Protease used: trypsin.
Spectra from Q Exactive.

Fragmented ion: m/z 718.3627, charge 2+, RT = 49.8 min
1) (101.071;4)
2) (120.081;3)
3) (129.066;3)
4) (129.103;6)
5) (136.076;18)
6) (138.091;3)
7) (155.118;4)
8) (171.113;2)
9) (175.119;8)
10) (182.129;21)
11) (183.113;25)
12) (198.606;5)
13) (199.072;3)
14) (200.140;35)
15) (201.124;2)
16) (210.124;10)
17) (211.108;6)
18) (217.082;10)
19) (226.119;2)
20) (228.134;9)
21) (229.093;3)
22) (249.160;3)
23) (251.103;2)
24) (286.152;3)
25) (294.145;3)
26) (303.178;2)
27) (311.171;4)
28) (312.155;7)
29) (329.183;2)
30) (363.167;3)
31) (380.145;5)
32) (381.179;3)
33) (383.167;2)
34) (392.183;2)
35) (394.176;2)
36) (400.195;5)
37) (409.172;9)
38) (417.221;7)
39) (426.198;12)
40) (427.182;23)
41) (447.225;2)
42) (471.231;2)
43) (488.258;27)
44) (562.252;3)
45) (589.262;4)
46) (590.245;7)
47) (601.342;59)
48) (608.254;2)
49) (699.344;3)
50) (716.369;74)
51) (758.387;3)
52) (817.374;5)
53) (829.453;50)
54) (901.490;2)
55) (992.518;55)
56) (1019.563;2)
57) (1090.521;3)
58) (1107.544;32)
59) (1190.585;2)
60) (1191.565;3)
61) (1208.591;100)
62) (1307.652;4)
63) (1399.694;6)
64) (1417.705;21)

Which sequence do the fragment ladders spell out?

Precursor neutral mass is 1434.711 Da (m/z 718.3627, charge state 2+).

y ions in order from the C-terminus, measured from water plus a proton (19.018):
y1 175.119: +156.101 = R
y2 303.178: +128.059 = Q
y3 417.221: +114.043 = N
y4 488.258: +71.037 = A
y5 601.342: +113.084 = L/I
y6 716.369: +115.027 = D
y7 829.453: +113.084 = L/I
y8 992.518: +163.065 = Y
y9 1107.544: +115.026 = D
y10 1208.591: +101.047 = T
y11 1307.652: +99.061 = V
The gap from the last y ion to the whole peptide (MH+) is 128.07, which corresponds to Q

b-ion series, N-terminus onward, starting at 1.007 (a proton):
b2 228.134: +227.127 = possibly A + R, or L/I + N, or Q + V
b3 329.183: +101.049 = T

The peptide in the match is QVTDYIDIANQR, at 1434.710 Da by calculation. The steps do not tell L from I, so the letters chosen there are not shown by the ladders.

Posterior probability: 99%
Peak identities: 1208.591 y(10) | 716.369 y(6) | 601.342 y(5) | 992.518 y(8) | 829.453 y(7) | 200.140 a(2) | 1107.544 y(9) | 488.258 y(4) | 183.113 int VT-H2O | 427.182 b(4)-NH3 | 136.076 imm Y | 426.198 b(4)-H2O | 210.124 b(2)-H2O | 217.082 int TD | 228.134 b(2) | 175.119 y(1) | 590.245 b(5)-NH3 | 417.221 y(3) | 312.155 b(3)-NH3 | 211.108 b(2)-NH3 | 380.145 int TDY | 400.195 y(3)-NH3 | 817.374 b(7)-H2O | 311.171 b(3)-H2O | 1307.652 y(11) | 589.262 b(5)-H2O | 101.071 a(1) | 699.344 y(6)-NH3 | 1090.521 y(9)-NH3 | 1191.565 y(10)-NH3 | 286.152 y(2)-NH3 | 199.072 int TD-H2O | 471.231 y(4)-NH3 | 1190.585 y(10)-H2O | 303.178 y(2) | 201.124 int VT | 329.183 b(3) | 392.183 int DYI